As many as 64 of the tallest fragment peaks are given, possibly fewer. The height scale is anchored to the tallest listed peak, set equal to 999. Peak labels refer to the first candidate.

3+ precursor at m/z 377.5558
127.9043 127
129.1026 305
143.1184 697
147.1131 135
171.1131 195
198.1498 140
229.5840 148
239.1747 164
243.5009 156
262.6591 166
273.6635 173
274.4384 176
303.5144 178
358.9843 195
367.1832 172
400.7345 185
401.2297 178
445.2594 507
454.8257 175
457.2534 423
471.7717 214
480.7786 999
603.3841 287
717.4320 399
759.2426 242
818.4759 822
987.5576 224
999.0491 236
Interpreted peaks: y10 2+ (480.7786) | y8 (818.4759) | a2 (143.1184) | y9 2+ (445.2594) | y7 (717.4320) | y1-H2O (129.1026) | y6 (603.3841) | y10-H2O 2+ (471.7717) | b2 (171.1131) | y8-H2O 2+ (400.7345) | y8-NH3 2+ (401.2297) | y1 (147.1131)
Sequence: AVAATNGTVAKK - 0.99
Elemental formula: C48H87N15O16
Mass error: +0.0 ppm
Explained intensity: 61%
Bonds covered: 6 of 11
Neutral mass: 1129.646 Da

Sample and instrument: Origin (species): Arabidopsis thaliana. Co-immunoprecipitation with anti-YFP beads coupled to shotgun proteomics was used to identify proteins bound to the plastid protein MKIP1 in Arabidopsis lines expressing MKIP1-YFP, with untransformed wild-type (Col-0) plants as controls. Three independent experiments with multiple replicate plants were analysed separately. The sample: strain: Col-0; extract: anti-YFP co-immunoprecipitate. Peptides were produced with trypsin as the protease. For these measurements the instrument was Q Exactive. Peaks come from MaxQuant's processed lists, in which most multiply charged fragments are given as 1+.